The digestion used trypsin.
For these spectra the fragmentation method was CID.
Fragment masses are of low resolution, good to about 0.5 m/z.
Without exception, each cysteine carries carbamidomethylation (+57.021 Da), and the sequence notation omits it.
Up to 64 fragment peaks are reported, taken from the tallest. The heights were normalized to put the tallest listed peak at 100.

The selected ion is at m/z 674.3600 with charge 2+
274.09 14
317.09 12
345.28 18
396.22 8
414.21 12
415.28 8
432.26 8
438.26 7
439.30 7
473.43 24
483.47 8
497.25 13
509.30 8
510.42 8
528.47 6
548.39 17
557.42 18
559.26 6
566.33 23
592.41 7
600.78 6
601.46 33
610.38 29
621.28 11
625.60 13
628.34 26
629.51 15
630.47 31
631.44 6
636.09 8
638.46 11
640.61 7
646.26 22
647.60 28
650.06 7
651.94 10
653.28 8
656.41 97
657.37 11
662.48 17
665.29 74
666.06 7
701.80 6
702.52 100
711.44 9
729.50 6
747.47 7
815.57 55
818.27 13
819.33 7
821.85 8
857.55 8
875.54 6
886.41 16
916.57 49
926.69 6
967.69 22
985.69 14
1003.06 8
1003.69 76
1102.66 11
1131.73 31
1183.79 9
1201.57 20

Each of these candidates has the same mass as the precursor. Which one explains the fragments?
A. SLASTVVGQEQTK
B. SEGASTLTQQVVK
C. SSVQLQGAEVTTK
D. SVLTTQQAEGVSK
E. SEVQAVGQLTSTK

B

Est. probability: 99%
Explained peaks:
702.52 → y6
1003.69 → y9
665.29 → p-H2O^2+
815.57 → y7
916.57 → y8
601.46 → y5
1131.73 → y11
628.34 → b7-H2O
473.43 → y4
566.33 → y11^2+
646.26 → b7
1201.57 → b12
345.28 → y3 or b4
985.69 → y9-H2O or b10-H2O
274.09 → b3
414.21 → b5-H2O
317.09 → a4
1102.66 → b11
1183.79 → b12-H2O
432.26 → b5
857.55 → b9-H2O
747.47 → b8
729.50 → b8-H2O
875.54 → b9